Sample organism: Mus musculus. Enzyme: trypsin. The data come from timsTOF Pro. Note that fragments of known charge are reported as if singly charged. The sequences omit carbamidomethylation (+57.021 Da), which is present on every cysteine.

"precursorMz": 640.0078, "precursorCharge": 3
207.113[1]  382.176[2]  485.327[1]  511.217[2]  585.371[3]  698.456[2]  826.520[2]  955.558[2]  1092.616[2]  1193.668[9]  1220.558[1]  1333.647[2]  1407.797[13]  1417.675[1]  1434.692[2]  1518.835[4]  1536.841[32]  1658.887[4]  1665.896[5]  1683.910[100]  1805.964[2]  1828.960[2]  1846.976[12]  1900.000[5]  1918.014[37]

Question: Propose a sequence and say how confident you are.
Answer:
- AYFEK[hydroxyisobutyryl]THEQLTPLVR [highly likely]

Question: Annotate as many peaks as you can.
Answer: 207.113 a2, 382.176 b3, 511.217 b4, 585.371 y5, 698.456 y6, 826.520 y7, 955.558 y8, 1092.616 y9, 1193.668 y10, 1220.558 b9, 1333.647 b10, 1407.797 y11, 1417.675 b11-NH3, 1434.692 b11, 1518.835 y12-H2O, 1536.841 y12, 1665.896 y13-H2O, 1683.910 y13, 1828.960 y14-H2O, 1846.976 y14, 1918.014 p

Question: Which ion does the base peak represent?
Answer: The peak at m/z 1683.910 comes from y13, that is, the last 13 residues (FEKTHEQLTPLVR), charge 1+.

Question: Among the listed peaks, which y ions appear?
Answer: y5, y6, y7, y8, y9, y10, y11, y12, y13 and y14.

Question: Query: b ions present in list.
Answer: b3, b4, b9, b10 and b11.

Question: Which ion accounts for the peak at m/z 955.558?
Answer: m/z 955.558: y8, the last 8 residues (EQLTPLVR), charge 1+.